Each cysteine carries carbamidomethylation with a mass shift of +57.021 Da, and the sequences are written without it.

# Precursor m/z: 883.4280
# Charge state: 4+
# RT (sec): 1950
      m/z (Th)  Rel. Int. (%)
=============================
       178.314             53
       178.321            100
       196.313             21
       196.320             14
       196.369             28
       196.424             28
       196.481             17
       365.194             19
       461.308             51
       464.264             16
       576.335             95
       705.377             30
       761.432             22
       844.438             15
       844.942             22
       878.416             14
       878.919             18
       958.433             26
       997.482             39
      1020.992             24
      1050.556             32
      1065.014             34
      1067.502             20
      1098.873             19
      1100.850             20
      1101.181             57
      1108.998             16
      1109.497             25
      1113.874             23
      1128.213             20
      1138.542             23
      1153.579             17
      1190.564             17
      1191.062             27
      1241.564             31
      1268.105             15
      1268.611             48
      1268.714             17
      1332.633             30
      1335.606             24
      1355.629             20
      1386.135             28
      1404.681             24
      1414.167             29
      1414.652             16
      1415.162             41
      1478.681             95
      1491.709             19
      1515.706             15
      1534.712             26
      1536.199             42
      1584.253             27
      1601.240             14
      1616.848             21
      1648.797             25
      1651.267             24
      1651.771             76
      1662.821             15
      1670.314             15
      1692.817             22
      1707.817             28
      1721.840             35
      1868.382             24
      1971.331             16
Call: TLTKDEYERHNSYTCEATHKTSTSPIVKSF 99%
Modified residues: only the fixed ones
Molecular formula: C152H236N42O53S
Calculated monoisotopic mass: 3529.6784 Da
Precursor mass error: +1.3 ppm
Share of listed intensity explained: 52%
Cleavages seen: 19 of 29
Annotation: 365.19 [z3]; 461.31 [c4]; 464.26 [z4]; 576.34 [c5]; 705.38 [c6]; 761.43 [z7]; 878.42 [c14²⁺]; 878.92 [p-H2O⁴⁺]; 958.43 [c15²⁺]; 997.48 [c8]; 1020.99 [z18²⁺]; 1050.56 [z10]; 1100.85 [z28³⁺]; 1101.18 [z28³⁺ 13C]; 1109.00 [c18²⁺]; 1109.50 [c18²⁺ 13C]; 1128.21 [c29³⁺]; 1138.54 [z29³⁺]; 1153.58 [c9]; 1241.56 [c20²⁺]; 1268.11 [z22²⁺]; 1332.63 [z23²⁺]; 1335.61 [c22²⁺]; 1386.14 [c23²⁺]; 1404.68 [c11]; 1414.17 [z24²⁺]; 1478.68 [z25²⁺]; 1491.71 [c12]; 1534.71 [c26²⁺]; 1536.20 [z26²⁺]; 1584.25 [c27²⁺]; 1616.85 [z15]

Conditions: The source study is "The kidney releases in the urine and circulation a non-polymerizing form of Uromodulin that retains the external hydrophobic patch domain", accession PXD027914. The biological source of the sample is Homo sapiens. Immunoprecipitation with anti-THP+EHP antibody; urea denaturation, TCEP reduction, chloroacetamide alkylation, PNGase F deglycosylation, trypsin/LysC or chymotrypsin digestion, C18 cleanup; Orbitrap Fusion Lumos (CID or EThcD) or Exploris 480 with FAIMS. Recorded for this sample: method: Orbitrap Fusion Lumos, chymotrypsin digest, EThcD. The digesting enzyme was chymotrypsin. The peptide ions were fragmented by EThcD.